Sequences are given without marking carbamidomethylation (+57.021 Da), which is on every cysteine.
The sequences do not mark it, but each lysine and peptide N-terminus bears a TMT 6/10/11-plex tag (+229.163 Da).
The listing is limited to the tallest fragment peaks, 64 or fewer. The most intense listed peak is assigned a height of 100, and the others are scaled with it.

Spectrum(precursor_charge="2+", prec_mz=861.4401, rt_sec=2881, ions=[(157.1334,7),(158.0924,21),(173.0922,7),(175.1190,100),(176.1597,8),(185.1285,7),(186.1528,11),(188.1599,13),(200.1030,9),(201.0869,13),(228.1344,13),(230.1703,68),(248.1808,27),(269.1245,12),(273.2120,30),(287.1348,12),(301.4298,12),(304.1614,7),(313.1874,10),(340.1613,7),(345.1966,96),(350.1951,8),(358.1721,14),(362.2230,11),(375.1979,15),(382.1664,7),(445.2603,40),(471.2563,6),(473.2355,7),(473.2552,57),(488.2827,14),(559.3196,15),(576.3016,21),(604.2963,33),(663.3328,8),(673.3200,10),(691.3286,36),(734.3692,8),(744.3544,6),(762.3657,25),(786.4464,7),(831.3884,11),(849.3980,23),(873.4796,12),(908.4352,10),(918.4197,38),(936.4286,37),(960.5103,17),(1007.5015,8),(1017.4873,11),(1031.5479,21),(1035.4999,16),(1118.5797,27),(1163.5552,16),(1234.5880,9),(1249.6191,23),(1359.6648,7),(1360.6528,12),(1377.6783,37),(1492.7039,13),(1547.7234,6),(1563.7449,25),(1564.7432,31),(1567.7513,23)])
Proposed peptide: DQMSASSVQALAER 0.99
Mods: only the fixed ones
Precursor mass error: +2.3 ppm
Cleavages seen: 13 of 13
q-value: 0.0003
Organism: Mus musculus
Order not shown by the fragments: none
Fragment matches: 175.1190 [y1], 304.1614 [y2], 375.1979 [y3], 488.2827 [y4], 559.3196 [y5], 786.4464 [y7], 873.4796 [y8], 960.5103 [y9], 1031.5479 [y10], 1118.5797 [y11], 1249.6191 [y12], 1377.6783 [y13], 345.1966 [b1], 473.2552 [b2], 604.2963 [b3], 691.3286 [b4], 762.3657 [b5], 849.3980 [b6], 936.4286 [b7], 1035.4999 [b8], 1163.5552 [b9], 1234.5880 [b10], 158.0924 [y1-NH3], 287.1348 [y2-NH3], 358.1721 [y3-NH3], 471.2563 [y4-NH3], 1359.6648 [y13-H2O], 1360.6528 [y13-NH3], 673.3200 [b4-H2O], 744.3544 [b5-H2O], 831.3884 [b6-H2O], 918.4197 [b7-H2O], 1017.4873 [b8-H2O], 445.2603 [a2], 576.3016 [a3], 663.3328 [a4], 734.3692 [a5], 908.4352 [a7], 1007.5015 [a8], 157.1334 [internal AL-CO], 173.0922 [internal AE-CO], 185.1285 [internal AL], 200.1030 [internal QA], 201.0869 [internal AE], 228.1344 [internal VQ], 313.1874 [internal QAL], 230.1703 [cleaved tag]

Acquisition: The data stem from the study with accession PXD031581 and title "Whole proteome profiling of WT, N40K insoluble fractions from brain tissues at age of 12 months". Sample source (organism): Mus musculus. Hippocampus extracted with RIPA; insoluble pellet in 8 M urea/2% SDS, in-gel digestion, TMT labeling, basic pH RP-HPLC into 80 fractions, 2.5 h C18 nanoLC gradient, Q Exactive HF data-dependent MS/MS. Conditions of this sample: run type: fraction series; material: hippocampus; time: 12 months of age; extract: RIPA-insoluble fraction (8 M urea, 2% SDS); tmt mix: wild type and N40K transgenic; fraction: 29. Digestion enzyme: trypsin. Fragment spectra were generated by HCD and measured on Q Exactive HF.